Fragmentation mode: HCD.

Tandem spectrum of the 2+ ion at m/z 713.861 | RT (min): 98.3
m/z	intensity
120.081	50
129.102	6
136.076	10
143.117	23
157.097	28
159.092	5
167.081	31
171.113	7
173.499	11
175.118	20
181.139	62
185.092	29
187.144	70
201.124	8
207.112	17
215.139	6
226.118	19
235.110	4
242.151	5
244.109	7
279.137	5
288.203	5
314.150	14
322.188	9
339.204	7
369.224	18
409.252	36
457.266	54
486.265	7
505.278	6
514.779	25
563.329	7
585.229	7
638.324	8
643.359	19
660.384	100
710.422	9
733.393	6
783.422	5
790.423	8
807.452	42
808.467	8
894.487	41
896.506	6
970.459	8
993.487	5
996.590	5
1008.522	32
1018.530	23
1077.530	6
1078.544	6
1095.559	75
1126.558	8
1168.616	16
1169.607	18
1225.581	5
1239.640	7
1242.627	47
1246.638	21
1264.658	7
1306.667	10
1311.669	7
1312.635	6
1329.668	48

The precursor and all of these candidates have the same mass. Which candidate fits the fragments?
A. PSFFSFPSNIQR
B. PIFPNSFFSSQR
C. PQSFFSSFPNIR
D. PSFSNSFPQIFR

Candidate D. The b and y ion matches total 5 for A, 2 for B, 5 for C and 11 for D.

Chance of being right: 0.99
Peaks accounted for:
  120.081 imm. F
  157.097 a2
  167.081 b2-H2O
  175.118 y1
  185.092 b2
  207.112 int SF-CO
  226.118 int PQ
  235.110 int SF
  242.151 int QI
  314.150 b3-H2O
  322.188 y2
  339.204 int PQI
  563.329 y4
  643.359 y5-NH3
  660.384 y5
  790.423 y6-NH3
  807.452 y6
  894.487 y7
  1008.522 y8
  1078.544 y9-NH3
  1095.559 y9
  1242.627 y10
  1312.635 y11-NH3
  1329.668 y11